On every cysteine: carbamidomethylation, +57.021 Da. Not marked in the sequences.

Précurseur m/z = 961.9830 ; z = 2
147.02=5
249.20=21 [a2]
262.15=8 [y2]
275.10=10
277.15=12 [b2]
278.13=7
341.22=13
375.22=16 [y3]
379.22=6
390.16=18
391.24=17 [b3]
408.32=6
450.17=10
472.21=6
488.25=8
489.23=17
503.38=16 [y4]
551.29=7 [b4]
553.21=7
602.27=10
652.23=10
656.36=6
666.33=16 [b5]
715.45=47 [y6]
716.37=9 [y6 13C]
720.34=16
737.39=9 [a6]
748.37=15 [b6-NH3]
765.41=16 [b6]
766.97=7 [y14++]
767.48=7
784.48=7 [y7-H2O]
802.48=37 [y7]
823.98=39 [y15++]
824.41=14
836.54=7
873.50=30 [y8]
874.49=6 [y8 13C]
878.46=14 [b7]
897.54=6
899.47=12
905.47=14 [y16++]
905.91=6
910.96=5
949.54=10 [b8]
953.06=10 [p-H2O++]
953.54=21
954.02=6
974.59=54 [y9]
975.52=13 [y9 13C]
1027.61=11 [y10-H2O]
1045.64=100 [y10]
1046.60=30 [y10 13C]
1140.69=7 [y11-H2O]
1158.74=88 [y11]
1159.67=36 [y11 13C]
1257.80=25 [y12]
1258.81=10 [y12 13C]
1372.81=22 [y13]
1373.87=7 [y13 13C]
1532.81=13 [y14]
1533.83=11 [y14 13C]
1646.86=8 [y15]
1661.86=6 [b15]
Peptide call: LYNCDVIATASPDKLDK - 99%
Elemental formula: C83H135N21O29S
Calculated monoisotopic mass: 1921.9455 Da
Mass error: +3.1 ppm
Matched intensity: 78%
Backbone bonds with an ion: 14 of 16

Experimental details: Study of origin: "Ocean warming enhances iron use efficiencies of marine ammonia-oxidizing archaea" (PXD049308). Sample species: Nitrosopumilus maritimus SCM1. Conditions of this sample: strain: SCM1; material: whole cells; medium: trace metal clean medium with 1 mM ammonia. Protease used: trypsin. Measurements were performed with Orbitrap Fusion as the instrument. Fragments were measured at unit resolution, so match them within 0.5 m/z.